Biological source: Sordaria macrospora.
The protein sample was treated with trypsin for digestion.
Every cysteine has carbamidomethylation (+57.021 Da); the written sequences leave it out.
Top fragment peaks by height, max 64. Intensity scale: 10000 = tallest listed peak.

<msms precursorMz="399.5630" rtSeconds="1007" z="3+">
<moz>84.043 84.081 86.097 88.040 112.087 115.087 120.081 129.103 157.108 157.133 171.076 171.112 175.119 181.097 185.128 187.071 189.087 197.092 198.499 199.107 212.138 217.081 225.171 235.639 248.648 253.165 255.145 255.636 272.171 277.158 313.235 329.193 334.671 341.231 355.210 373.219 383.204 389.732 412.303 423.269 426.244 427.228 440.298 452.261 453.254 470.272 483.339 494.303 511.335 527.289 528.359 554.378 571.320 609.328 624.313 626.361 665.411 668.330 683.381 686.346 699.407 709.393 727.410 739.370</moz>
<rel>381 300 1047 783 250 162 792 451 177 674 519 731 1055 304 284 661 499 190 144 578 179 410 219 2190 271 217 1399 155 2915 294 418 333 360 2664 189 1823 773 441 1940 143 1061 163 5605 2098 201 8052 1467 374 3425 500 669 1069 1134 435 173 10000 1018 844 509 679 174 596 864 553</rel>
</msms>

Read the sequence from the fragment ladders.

A neutral mass of 1195.667 Da follows from the precursor at m/z 399.5630 with charge 3+.

Here is the y series, read from the C-terminus and starting from water plus a proton (19.018):
y1 175.119: +156.101 = R
y2 272.171: +97.052 = P
y3 373.219: +101.048 = T
y4 470.272: +97.053 = P
y5 571.320: +101.048 = T
y6 686.346: +115.026 = D
Spacing between the final y ion and MH+: 510.33 = an unread stretch

b series, N-terminal residue first, counted from a proton (1.007):
b ion 341.231: +340.224 = an unread stretch
b ion 440.298: +99.067 = V
b ion 511.335: +71.037 = A
b ion 626.361: +115.026 = D
b ion 727.410: +101.049 = T

Together the steps give <340.224>VADTPTPR, with each open stretch written as its mass.

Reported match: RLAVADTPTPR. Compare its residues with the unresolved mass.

RLA weighs 340.222, for the gap of 340.224.
Total: 1195.667 Da calculated, 1195.667 Da from the precursor.

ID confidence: 99%
Annotated peaks:
86.097,immonium L/I
88.040,immonium D
112.087,immonium R-NH3
157.108,y1-H2O
157.133,int(LA-CO)
171.112,int(AV)
175.119,y1
181.097,int(TP-H2O)
185.128,int(LA)
187.071,int(AD)
189.087,int(DT-CO)
199.107,int(TP)
212.138,b4-NH3++
217.081,int(DT)
235.639,y4++
253.165,b2-NH3
255.145,y2-NH3
272.171,y2
277.158,y5-H2O++
313.235,a3
334.671,y6-H2O++
341.231,b3
355.210,y3-H2O
373.219,y3
412.303,a4
423.269,b4-NH3
440.298,b4
452.261,y4-H2O
470.272,y4
483.339,a5
494.303,b5-NH3
511.335,b5
571.320,y5
626.361,b6
668.330,y6-H2O
686.346,y6
709.393,b7-H2O
727.410,b7
739.370,y7-H2O